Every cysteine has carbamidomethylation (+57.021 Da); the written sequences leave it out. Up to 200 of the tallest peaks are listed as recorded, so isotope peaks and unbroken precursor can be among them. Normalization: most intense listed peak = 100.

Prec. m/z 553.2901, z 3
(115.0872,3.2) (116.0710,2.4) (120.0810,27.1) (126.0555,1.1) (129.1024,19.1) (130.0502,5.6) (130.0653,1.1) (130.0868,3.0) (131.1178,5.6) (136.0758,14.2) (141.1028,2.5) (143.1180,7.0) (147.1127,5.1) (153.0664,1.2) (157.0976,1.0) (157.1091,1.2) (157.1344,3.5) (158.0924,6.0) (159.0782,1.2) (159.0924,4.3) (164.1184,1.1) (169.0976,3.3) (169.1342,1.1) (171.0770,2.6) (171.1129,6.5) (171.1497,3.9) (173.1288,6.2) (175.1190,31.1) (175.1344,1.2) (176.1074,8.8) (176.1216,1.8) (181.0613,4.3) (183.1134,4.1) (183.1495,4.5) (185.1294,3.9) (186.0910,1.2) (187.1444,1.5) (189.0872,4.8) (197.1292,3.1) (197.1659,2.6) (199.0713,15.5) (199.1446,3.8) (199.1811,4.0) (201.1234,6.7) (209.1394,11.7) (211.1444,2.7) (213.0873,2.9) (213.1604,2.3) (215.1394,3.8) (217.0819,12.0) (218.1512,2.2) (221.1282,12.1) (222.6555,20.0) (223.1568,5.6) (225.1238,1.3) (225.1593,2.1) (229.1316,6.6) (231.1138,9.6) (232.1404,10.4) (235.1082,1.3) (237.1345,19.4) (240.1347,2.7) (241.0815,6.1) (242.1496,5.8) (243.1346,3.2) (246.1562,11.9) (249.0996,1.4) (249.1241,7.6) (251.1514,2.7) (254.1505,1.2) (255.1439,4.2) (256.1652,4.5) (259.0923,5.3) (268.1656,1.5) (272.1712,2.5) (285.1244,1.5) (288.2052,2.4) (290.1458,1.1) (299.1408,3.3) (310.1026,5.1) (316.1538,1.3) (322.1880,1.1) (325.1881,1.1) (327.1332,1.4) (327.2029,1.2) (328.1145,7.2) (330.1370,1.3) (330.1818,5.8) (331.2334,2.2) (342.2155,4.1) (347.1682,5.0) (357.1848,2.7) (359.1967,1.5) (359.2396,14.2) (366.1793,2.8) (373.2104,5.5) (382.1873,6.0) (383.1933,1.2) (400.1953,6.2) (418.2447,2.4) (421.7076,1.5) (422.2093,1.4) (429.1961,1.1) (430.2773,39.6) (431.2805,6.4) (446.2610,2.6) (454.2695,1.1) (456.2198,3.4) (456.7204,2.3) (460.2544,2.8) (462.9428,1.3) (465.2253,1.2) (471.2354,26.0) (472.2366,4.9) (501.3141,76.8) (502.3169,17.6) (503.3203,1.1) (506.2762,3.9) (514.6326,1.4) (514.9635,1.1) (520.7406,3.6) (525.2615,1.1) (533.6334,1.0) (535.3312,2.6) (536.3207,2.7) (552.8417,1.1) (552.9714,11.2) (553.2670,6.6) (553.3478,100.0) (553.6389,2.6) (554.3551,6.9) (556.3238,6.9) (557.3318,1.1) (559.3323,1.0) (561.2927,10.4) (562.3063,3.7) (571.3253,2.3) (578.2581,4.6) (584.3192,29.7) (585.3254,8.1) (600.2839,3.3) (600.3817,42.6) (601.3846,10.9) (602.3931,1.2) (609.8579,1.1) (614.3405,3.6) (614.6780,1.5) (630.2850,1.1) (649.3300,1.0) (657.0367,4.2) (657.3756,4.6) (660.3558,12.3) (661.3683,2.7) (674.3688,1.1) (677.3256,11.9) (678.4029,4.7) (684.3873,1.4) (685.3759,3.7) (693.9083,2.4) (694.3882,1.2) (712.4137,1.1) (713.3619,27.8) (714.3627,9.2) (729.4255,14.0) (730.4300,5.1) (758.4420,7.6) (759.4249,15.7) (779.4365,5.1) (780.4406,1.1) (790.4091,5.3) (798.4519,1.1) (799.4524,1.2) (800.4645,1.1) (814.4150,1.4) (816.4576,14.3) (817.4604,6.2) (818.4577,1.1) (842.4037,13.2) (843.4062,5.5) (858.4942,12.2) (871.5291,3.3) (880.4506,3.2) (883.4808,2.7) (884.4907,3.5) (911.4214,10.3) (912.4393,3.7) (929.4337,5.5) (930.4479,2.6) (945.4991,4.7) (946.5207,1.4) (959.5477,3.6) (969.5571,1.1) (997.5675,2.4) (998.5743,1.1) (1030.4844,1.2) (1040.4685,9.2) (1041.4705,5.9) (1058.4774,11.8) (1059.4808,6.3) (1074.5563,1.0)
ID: HVYALEESEVAALAR [very high, 99%]
Mods: none | Theoretical neutral mass: 1656.8471 Da | Mass error: +0.8 ppm | Backbone bonds with an ion: 13 of 14 | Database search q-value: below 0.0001 | Protein: Protein arginine N-methyltransferase domain-containing protein (MXAN_4412, Q1D440) | Protein positions: 182-196 | Observed mass: 1656.848 Da
Peaks accounted for:
- y1+ +R, 175.1190
- y2+ +A, 246.1562
- y3+ +L, 359.2396
- y4+ +A, 430.2773
- y5+ +A, 501.3141
- y6+ +V, 600.3817
- y7+ +E, 729.4255
- y8+ +S, 816.4576
- y9+ +E, 945.4991
- b2+ +HV, 237.1345
- b3+ +Y, 400.1953
- b4+ +A, 471.2354
- b5+ +L, 584.3192
- b6+ +E, 713.3619
- b6++, 357.1848
- b7+ +E, 842.4037
- b7++, 421.7076
- b8+ +S, 929.4337
- b8++, 465.2253
- b9+ +E, 1058.4774
- y1-H2O+, 157.1091
- y1-NH3+, 158.0924
- y2-NH3+, 229.1316
- y3-NH3+, 342.2155
- y8-H2O+, 798.4519
- b3-H2O+, 382.1873
- b8-H2O+, 911.4214
- b8-H2O++, 456.2198
- b9-H2O+, 1040.4685
- b9-H2O++, 520.7406
- a2+, 209.1394
- a5+, 556.3238
- a7+, 814.4150
- a9+, 1030.4844
- internal VA-CO, 143.1180
- internal AL-CO, 157.1344
- internal VA, 171.1129
- internal AL, 185.1294
- internal ES-CO, 189.0872
- internal ES-H2O, 199.0713
- internal LE-CO, 215.1394
- internal ES, 217.0819
- internal LE-H2O, 225.1238
- internal YA, 235.1082
- internal EE-H2O, 241.0815
- internal VAA, 242.1496
- internal LE, 243.1346
- internal AAL, 256.1652
- internal EE, 259.0923
- internal AALA, 327.2029
- imm Y, 136.0758
- y1+ 13C, 176.1216
- b3-H2O+ 13C, 383.1933
- b7++ 13C, 422.2093
- y4+ 13C, 431.2805
- b8-H2O++ 13C, 456.7204
- b4+ 13C, 472.2366
- y5+ 13C, 502.3169
- y5+ 13C2, 503.3203
- a5+ 13C, 557.3318
- b5+ 13C, 585.3254
- y6+ 13C, 601.3846
- y6+ 13C2, 602.3931
- b6+ 13C, 714.3627
- y7+ 13C, 730.4300
- y8+ 13C, 817.4604
- y8+ 13C2, 818.4577
- b7+ 13C, 843.4062
- b9-H2O+ 13C, 1041.4705
- b9+ 13C, 1059.4808

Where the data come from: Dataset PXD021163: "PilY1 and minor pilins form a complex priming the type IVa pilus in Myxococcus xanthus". The specimen is from Myxococcus xanthus DK 1622. Sample conditions: strain: DK1622 derivative. The digesting enzyme was trypsin. MS/MS acquired on Q Exactive.